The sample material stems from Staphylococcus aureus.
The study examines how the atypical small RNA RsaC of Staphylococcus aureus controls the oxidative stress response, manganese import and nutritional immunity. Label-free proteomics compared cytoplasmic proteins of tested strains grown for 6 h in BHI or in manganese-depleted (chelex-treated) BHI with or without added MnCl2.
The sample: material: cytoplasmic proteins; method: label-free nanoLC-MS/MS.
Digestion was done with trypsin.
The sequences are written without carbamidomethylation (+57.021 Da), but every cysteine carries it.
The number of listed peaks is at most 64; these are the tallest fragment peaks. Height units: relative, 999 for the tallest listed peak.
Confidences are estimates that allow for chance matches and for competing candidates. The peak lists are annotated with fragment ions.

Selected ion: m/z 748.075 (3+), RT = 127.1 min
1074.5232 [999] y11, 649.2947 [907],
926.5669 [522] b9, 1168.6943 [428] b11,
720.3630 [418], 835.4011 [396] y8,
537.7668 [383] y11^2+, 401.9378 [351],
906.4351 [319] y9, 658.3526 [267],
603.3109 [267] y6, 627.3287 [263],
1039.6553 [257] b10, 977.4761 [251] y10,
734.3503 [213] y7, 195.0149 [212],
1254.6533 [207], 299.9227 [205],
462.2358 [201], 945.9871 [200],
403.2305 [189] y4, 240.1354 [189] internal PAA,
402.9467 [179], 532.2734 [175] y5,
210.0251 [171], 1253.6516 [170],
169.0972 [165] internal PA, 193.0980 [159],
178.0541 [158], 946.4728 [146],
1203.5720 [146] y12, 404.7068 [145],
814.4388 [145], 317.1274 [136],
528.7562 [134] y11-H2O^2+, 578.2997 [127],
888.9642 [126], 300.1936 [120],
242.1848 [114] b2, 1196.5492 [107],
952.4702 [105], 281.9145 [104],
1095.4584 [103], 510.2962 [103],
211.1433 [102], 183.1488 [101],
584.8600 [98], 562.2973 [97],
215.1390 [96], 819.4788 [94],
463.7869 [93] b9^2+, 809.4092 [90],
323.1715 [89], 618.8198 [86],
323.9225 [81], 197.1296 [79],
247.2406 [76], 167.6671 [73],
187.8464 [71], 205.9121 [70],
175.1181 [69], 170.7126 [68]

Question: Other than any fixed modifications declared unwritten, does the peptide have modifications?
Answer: No, there is none to report.

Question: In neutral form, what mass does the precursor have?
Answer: The expression (m/z − 1.00728) × 3 evaluates to 2241.203 Da.

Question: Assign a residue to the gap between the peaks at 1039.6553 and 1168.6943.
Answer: The interval measures 129.0390 and matches glutamate (E), residue mass 129.0426.

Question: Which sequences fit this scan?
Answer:
1. KILKDSGLAIEPAATMAEGAQK (99%)

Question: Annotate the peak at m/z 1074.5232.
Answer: For m/z 1074.5232, the assignment is y11: the last 11 residues (PAATMAEGAQK), charge 1+.

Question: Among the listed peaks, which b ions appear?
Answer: b2, b9, b10 and b11.